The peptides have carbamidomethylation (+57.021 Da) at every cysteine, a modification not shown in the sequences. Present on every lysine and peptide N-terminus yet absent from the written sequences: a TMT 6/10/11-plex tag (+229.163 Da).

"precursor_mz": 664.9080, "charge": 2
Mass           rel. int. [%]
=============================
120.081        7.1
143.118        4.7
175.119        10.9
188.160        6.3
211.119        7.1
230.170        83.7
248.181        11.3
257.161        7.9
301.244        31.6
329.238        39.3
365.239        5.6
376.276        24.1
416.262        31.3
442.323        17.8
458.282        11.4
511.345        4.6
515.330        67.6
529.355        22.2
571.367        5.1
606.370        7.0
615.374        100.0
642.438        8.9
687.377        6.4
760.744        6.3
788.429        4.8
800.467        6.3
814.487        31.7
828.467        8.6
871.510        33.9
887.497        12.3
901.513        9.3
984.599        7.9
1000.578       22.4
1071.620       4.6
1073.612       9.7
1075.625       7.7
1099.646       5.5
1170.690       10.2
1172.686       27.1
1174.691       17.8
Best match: VLSIGDGIARV (prob. 99%)
Modified residues: only the fixed ones | Molecular formula: C56[13C]4H106N15[15N]O17 | Mass error: -0.9 ppm | Share of listed intensity explained: 55% | Cleavages seen: 8 of 10 | From protein: ATP synthase F(1) complex subunit alpha, mitochondrial (ATP5F1A, P25705) | Protein positions: 74-84 | Observed mass: 1327.801 Da | Specificity: one end was not made by the enzyme | Order not shown by the fragments: G5-D6, A9-R10
Peak assignments: 230.17 [cleaved tag] | 257.16 [y2-NH3] | 301.24 [a1] | 329.24 [b1] | 442.32 [b2] | 511.35 [b3-H2O] | 515.33 [y5] | 529.36 [b3] | 606.37 [b10++] | 642.44 [b4] | 687.38 [y7] | 800.47 [y8] | 814.49 [b6] | 871.51 [b7] | 887.50 [y9] | 984.60 [b8] | 1000.58 [y10]

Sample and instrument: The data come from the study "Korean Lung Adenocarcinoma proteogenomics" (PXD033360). Source organism: Homo sapiens. Recorded for this sample: material: lung tissue; clinical group: never-smoker lung adenocarcinoma without EGFR or ALK alteration; extract: tryptic peptides, high-pH reversed-phase fraction, global proteome; fraction: 10. Proteolysis: trypsin. Note that the data were acquired on Q Exactive with HCD fragmentation.